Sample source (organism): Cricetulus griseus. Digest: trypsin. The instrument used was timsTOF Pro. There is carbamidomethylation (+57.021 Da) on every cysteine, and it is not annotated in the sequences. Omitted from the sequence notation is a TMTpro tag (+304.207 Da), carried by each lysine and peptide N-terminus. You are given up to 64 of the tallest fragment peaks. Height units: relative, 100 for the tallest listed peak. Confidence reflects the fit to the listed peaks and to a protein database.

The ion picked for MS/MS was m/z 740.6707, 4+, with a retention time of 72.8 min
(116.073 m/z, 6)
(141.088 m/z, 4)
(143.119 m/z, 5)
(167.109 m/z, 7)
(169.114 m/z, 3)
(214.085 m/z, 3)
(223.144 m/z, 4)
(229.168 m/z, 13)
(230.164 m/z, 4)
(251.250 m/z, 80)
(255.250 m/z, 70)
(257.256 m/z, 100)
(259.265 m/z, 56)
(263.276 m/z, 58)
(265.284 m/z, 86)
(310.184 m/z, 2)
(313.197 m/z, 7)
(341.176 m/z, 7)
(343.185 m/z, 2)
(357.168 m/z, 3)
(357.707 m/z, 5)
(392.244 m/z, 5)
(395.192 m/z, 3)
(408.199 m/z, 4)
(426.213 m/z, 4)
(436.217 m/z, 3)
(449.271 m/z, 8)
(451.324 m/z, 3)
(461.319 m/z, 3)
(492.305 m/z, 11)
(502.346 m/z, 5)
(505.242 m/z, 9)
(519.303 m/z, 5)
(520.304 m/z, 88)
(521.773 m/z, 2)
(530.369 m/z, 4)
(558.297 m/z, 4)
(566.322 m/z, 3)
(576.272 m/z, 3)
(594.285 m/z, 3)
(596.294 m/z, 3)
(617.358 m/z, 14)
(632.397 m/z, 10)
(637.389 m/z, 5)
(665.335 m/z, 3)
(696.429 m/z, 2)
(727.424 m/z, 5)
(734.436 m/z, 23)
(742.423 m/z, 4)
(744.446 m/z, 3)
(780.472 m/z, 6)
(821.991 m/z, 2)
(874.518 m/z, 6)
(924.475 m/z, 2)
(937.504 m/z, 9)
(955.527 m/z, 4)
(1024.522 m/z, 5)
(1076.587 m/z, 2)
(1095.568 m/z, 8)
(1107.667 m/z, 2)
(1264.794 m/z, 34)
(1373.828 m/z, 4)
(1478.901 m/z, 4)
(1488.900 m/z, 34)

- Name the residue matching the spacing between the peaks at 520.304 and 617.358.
  Between the peaks lies a gap of 97.054, matching proline (P), for which the residue mass is 97.053.

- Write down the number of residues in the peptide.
  Residue count: 22.

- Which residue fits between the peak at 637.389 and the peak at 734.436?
  The difference is 97.047, which corresponds to proline (P), residue mass 97.053.

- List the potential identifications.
  - SGAPPPSGSAVSTAPQPKPADK: 99%

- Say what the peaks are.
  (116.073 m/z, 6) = n/a
(141.088 m/z, 4) = n/a
(143.119 m/z, 5) = n/a
(167.109 m/z, 7) = n/a
(169.114 m/z, 3) = n/a
(214.085 m/z, 3) = n/a
(223.144 m/z, 4) = n/a
(229.168 m/z, 13) = n/a
(230.164 m/z, 4) = n/a
(251.250 m/z, 80) = n/a
(255.250 m/z, 70) = n/a
(257.256 m/z, 100) = n/a
(259.265 m/z, 56) = n/a
(263.276 m/z, 58) = n/a
(265.284 m/z, 86) = n/a
(310.184 m/z, 2) = n/a
(313.197 m/z, 7) = n/a
(341.176 m/z, 7) = n/a
(343.185 m/z, 2) = n/a
(357.168 m/z, 3) = n/a
(357.707 m/z, 5) = n/a
(392.244 m/z, 5) = b1
(395.192 m/z, 3) = n/a
(408.199 m/z, 4) = n/a
(426.213 m/z, 4) = n/a
(436.217 m/z, 3) = internal-PPPSG
(449.271 m/z, 8) = b2
(451.324 m/z, 3) = y1
(461.319 m/z, 3) = n/a
(492.305 m/z, 11) = a3
(502.346 m/z, 5) = n/a
(505.242 m/z, 9) = n/a
(519.303 m/z, 5) = n/a
(520.304 m/z, 88) = b3
(521.773 m/z, 2) = n/a
(530.369 m/z, 4) = n/a
(558.297 m/z, 4) = n/a
(566.322 m/z, 3) = n/a
(576.272 m/z, 3) = n/a
(594.285 m/z, 3) = n/a
(596.294 m/z, 3) = n/a
(617.358 m/z, 14) = b4
(632.397 m/z, 10) = y6²⁺
(637.389 m/z, 5) = y3
(665.335 m/z, 3) = n/a
(696.429 m/z, 2) = y7²⁺
(727.424 m/z, 5) = n/a
(734.436 m/z, 23) = y4
(742.423 m/z, 4) = n/a
(744.446 m/z, 3) = n/a
(780.472 m/z, 6) = y9²⁺
(821.991 m/z, 2) = y10-H2O²⁺
(874.518 m/z, 6) = y11²⁺
(924.475 m/z, 2) = n/a
(937.504 m/z, 9) = b8-H2O
(955.527 m/z, 4) = b8
(1024.522 m/z, 5) = b9-H2O
(1076.587 m/z, 2) = n/a
(1095.568 m/z, 8) = b10-H2O
(1107.667 m/z, 2) = n/a
(1264.794 m/z, 34) = n/a
(1373.828 m/z, 4) = y7-H2O
(1478.901 m/z, 4) = n/a
(1488.900 m/z, 34) = y8